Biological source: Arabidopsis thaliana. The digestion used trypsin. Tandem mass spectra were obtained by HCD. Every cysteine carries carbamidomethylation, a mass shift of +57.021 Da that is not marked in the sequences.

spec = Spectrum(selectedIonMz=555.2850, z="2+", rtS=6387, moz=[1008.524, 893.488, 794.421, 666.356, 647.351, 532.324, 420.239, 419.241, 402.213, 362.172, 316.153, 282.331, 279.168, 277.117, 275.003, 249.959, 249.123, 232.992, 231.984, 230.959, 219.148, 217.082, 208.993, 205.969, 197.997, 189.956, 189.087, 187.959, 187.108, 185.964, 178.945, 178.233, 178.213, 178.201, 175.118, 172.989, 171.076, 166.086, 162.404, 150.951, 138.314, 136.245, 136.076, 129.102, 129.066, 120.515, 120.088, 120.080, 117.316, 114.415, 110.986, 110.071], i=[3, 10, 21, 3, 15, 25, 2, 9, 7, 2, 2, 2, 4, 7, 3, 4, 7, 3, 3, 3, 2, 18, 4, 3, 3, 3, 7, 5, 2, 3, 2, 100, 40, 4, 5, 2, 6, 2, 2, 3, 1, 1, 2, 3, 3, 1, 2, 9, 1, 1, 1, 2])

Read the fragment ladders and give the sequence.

Precursor: m/z 555.2850; charge: 2+; neutral mass: 1108.555 Da.

y fragments, read from the C-terminus, starting with one water and one proton (19.018):
y1 175.118: +156.100 = R
y3 419.241: +244.123 = a gap (could be F + P, or L/I + M, in either order)
y4 532.324: +113.083 = L/I
y5 647.351: +115.027 = D
y6 794.421: +147.070 = F
y7 893.488: +99.067 = V
y8 1008.524: +115.036 = D
Subtract the last y ion from the whole peptide (MH+): 101.04 = T

b series, N-terminal residue first, counted from a proton (1.007):
b2 217.082: +216.075 = a gap (could be D + T, or E + S, in either order)
b3 316.153: +99.071 = V

From these steps alone: TDVFDL[244.123]R. L = Leu or Ile.

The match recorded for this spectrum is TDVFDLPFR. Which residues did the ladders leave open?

Gap 244.123 -> PF (244.121)
The peptide's calculated mass is 1108.555 Da.

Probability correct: 99%
Peak identities: 120.080 imm F; 175.118 y1; 189.087 a2; 217.082 b2; 316.153 b3; 362.172 int. DVF; 402.213 y3-NH3; 419.241 y3; 532.324 y4; 647.351 y5; 794.421 y6; 893.488 y7; 1008.524 y8